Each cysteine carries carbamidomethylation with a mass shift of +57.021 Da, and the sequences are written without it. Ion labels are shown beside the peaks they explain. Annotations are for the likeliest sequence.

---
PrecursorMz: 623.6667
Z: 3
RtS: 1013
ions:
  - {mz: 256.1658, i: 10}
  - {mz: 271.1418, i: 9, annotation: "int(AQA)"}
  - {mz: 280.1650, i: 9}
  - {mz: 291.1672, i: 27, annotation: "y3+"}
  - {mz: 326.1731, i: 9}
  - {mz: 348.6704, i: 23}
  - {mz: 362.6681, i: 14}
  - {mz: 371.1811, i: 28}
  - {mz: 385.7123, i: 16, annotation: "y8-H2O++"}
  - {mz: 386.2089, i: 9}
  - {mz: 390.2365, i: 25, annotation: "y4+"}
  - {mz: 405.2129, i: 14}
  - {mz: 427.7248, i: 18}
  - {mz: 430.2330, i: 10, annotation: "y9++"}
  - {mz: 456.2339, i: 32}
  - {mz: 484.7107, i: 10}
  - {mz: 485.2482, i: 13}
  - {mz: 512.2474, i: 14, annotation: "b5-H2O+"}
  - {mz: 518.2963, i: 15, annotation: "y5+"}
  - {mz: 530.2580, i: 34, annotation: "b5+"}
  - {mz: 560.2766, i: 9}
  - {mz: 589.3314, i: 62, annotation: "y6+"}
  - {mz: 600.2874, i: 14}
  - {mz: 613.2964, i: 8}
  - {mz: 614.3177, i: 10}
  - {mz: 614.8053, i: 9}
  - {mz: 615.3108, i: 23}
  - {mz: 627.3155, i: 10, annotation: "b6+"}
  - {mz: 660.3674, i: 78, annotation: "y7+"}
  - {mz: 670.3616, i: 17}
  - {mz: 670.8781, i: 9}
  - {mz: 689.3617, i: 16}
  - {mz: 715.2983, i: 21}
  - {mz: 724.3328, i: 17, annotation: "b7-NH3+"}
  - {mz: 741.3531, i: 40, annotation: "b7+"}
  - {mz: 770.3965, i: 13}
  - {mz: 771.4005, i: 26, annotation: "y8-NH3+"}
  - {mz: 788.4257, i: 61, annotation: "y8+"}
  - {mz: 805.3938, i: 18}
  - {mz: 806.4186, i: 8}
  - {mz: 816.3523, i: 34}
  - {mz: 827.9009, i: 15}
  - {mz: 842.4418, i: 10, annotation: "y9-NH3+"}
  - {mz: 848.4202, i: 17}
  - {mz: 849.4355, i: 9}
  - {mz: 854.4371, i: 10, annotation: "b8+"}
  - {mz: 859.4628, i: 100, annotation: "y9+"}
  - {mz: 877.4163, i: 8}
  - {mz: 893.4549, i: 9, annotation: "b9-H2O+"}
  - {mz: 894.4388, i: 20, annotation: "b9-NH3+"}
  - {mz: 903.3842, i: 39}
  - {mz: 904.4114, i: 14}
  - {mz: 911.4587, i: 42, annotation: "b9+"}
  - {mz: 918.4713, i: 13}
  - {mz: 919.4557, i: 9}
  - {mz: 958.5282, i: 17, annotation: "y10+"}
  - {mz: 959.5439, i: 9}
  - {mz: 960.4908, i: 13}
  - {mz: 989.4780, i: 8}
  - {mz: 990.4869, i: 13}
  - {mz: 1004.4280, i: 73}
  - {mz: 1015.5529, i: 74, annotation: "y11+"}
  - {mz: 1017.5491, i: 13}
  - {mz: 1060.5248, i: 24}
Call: IQSSNPNIGVAQAAQVGSK
Posterior probability: 99%
Molecular formula: C78H133N25O28; Monoisotopic mass: 1867.9752 Da; Precursor mass error: +1.6 ppm; Matched intensity: 52%; Backbone bonds with an ion: 12 of 18; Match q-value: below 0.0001; Protein match: Methyl-accepting chemotaxis protein (MCP) signaling domain (MXAN_3453, Q1D6S3); Position in protein: 189-207; Order not fixed by the main ion series: I1-N5, G17-K19

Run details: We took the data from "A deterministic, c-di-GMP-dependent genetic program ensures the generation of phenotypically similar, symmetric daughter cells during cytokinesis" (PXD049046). This one is from Myxococcus xanthus. The proteins underwent trypsin digestion. Peptides were fragmented with HCD and the spectra were recorded on Orbitrap Exploris 480.